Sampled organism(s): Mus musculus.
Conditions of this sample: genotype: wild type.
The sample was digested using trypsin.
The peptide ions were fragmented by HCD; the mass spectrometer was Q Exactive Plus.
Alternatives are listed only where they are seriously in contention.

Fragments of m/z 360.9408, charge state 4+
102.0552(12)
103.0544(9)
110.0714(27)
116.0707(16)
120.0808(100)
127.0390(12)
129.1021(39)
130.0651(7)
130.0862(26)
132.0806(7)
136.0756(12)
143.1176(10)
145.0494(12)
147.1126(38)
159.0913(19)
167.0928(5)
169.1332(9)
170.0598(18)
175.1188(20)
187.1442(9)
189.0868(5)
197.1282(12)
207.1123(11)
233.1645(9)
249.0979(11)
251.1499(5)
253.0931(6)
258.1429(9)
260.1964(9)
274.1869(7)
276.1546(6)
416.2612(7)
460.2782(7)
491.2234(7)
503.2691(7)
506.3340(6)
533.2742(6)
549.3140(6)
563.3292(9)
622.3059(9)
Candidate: (cam)-FIHVSHLNASMK (prob. 0.20); else FIHVSH(cam)LNASMK (prob. 0.10); else FIH(cam)VSHLNASMK (prob. 0.10)
Localization is not certain.
What each peak is, assuming the first: y1+ +K 147.1126 | b8++ 503.2691 | y1-H2O+ 129.1021 | y1-NH3+ 130.0862 | imm. H 110.0714 | imm. F 120.0808